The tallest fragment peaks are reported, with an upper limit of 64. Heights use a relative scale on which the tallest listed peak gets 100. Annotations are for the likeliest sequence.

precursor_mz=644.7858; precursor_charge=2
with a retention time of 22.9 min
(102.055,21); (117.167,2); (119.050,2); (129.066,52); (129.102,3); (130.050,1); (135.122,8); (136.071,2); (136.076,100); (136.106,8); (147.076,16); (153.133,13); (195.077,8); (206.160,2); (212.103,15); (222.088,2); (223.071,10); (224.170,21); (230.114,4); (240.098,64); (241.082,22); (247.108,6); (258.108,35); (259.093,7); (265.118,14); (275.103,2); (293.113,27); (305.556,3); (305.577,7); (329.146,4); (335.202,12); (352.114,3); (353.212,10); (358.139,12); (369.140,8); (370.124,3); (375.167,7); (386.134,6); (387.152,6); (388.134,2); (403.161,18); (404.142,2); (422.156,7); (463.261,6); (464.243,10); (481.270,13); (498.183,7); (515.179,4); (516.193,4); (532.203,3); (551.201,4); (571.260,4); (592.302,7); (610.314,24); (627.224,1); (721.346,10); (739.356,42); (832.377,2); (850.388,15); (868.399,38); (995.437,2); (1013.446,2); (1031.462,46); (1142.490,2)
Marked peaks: 153.133 (y1) | 224.170 (y2) | 353.212 (y3) | 481.270 (y4) | 610.314 (y5) | 739.356 (y6) | 868.399 (y7) | 1031.462 (y8) | 258.108 (b2) | 135.122 (y1-H2O) | 136.106 (y1-NH3) | 206.160 (y2-H2O) | 335.202 (y3-H2O) | 463.261 (y4-H2O) | 464.243 (y4-NH3) | 592.302 (y5-H2O) | 721.346 (y6-H2O) | 850.388 (y7-H2O) | 1013.446 (y8-H2O) | 1142.490 (y9-NH3) | 571.260 (y9-H2O(2+)) | 240.098 (b2-H2O) | 241.082 (b2-NH3) | 403.161 (b3-H2O) | 404.142 (b3-NH3) | 532.203 (b4-H2O) | 102.055 (a1) | 230.114 (a2) | 259.093 (EE internal) | 265.118 (YE-CO internal) | 275.103 (YE-H2O internal) | 293.113 (YE internal) | 329.146 (QEA internal) | 369.140 (EEQ-H2O internal) | 370.124 (EEE-H2O internal) | 387.152 (EEQ internal) | 388.134 (EEE internal) | 422.156 (YEE internal) | 516.193 (EEEQ internal) | 551.201 (YEEE internal) | 136.076 (imm. Y)
Candidate peptides:
- EQYEEEQEAK(+6)	99%
Modified residues: a heavy SILAC label on K10; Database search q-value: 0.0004; Neutral mass: 1287.557 Da; Residues the ladder does not order: E1-Q2

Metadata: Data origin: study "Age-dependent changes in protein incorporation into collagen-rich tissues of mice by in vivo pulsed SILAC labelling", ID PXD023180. Sample organism: Mus musculus. Experimental condition: treatment: pulsed SILAC heavy lysine diet. The digesting enzyme was trypsin. Fragmentation type: HCD.